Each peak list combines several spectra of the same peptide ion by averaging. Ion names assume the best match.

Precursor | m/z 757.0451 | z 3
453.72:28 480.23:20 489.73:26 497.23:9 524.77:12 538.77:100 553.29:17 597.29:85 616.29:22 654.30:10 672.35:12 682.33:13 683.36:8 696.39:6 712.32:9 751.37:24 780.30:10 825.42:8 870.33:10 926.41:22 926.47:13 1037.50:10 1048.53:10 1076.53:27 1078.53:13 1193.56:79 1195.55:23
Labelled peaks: 453.72 [b8++], 480.23 [b9-H2O++], 538.77 [b10++], 553.29 [b5], 597.29 [y12++], 654.30 [y6], 672.35 [b13++], 682.33 [b6], 751.37 [p-NH3+++], 926.41 [y9], 1048.53 [a10], 1076.53 [b10], 1193.56 [y12]
Possible identities:
  REPGIEHSAVPGLSQGSASFDK: 90%
Share of listed intensity explained: 71%
Bond coverage: 6 of 21
Order not fixed by the main ion series: R1-I5, H7-S8, A9-V10, P11-L13, S14-G16, S17-K22

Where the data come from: The biological source of the sample is Zea mays. How were the ions fragmented? By CID.